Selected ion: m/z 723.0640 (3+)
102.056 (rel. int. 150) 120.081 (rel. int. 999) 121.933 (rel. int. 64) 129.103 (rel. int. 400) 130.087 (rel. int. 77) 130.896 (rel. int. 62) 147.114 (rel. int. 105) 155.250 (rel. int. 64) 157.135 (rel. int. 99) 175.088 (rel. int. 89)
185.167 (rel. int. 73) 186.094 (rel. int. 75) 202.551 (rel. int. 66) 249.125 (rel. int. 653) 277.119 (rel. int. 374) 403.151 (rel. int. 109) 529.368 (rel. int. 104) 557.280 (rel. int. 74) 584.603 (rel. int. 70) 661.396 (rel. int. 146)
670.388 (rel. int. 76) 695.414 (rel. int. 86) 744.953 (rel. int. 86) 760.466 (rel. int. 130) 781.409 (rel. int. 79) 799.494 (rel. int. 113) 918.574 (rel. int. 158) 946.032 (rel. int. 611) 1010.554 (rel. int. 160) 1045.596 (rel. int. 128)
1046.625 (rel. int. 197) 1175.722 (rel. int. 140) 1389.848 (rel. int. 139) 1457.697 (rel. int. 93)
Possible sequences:
1) FESGEEVTIEKLFEVGLIK - probable
PTMs: none
Formula: C100H159N21O32
Calculated monoisotopic mass: 2166.1460 Da
Intensity explained: 72%
Protein: Large ribosomal subunit protein uL15 (rplO, A0A8S0X3J8)
Species: Acididesulfobacillus acetoxydans
Fragment ions:
102.056  E immonium
120.081  F immonium
129.103  y1-H2O
130.087  y1-NH3
147.114  y1
249.125  a2
277.119  b2
403.151  int. ESGE
529.368  y5
695.414  y12++
744.953  y13++
918.574  y8
946.032  y17++
1010.554  y18++
1175.722  y10
1389.848  y12

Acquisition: Sample source (organism): Acididesulfobacillus acetoxydans. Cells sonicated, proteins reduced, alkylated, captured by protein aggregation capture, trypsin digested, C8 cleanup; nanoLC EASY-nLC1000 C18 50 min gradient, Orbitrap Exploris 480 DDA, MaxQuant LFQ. Proteins were digested with trypsin. The instrument was Orbitrap Exploris 480, and the fragmentation method was HCD.